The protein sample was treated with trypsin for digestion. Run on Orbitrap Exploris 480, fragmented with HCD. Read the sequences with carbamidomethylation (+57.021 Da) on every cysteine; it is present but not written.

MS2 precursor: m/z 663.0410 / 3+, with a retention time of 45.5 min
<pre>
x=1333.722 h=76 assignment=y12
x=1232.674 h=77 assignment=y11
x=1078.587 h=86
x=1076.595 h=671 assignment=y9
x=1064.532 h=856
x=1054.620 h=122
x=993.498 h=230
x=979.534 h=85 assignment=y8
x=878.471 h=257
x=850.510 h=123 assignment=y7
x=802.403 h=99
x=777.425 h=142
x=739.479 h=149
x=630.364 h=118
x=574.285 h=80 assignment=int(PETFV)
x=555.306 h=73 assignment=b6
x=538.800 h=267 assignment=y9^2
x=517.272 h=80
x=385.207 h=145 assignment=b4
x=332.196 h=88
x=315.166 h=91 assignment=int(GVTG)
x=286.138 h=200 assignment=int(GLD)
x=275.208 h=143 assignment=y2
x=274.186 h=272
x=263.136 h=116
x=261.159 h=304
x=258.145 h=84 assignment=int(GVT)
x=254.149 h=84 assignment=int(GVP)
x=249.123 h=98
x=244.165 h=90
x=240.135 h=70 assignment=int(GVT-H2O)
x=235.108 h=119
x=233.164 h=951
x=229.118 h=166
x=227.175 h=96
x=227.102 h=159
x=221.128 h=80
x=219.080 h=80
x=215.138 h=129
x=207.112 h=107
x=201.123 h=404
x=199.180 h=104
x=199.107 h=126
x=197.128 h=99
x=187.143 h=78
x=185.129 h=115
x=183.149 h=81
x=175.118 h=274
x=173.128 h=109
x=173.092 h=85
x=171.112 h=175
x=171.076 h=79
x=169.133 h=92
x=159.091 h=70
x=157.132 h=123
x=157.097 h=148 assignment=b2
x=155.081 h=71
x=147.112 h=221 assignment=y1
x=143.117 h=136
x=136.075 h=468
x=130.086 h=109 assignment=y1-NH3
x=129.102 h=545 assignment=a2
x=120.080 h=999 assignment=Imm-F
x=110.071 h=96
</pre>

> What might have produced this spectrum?
  VGLDLGVTGVPETFVIDKK 99%
Looks chimeric with: FIADTFLQDVR/2 at m/z 662.85, with 175.118 -> y1, 261.159 -> b2, 274.186 -> y2, 332.196 -> b3, 517.272 -> y4, 777.425 -> y6, 878.471 -> y7, 993.498 -> y8, 1064.532 -> y9